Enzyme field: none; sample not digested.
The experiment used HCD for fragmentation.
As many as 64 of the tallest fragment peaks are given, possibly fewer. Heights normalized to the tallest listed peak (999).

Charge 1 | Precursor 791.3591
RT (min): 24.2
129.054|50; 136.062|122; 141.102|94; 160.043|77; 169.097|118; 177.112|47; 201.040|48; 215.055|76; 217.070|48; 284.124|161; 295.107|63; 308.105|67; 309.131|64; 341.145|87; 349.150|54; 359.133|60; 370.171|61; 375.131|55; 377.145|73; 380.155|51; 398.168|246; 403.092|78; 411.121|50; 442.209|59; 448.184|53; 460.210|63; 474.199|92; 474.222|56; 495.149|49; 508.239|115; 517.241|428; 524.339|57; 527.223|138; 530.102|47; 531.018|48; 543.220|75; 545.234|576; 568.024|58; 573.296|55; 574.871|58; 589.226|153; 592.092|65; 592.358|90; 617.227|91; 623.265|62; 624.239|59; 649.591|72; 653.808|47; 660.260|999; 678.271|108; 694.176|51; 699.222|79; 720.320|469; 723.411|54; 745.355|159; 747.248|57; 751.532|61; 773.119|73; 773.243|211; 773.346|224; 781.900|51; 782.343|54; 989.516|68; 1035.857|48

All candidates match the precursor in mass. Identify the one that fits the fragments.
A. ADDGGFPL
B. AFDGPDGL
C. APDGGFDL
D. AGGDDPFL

Option C. The counts of b and y ions that match are 3 for A, 2 for B, 9 for C and 2 for D.

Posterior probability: 99%
Explained peaks: 141.102 (a2); 169.097 (b2); 284.124 (b3); 341.145 (b4); 370.171 (a5); 377.145 (DGGF internal); 380.155 (b5-H2O); 398.168 (b5); 474.199 (PDGGF internal); 508.239 (y5); 517.241 (a6); 527.223 (b6-H2O); 545.234 (b6); 589.226 (PDGGFD internal); 623.265 (y6); 660.260 (b7); 720.320 (y7); 773.346 (precursor-H2O)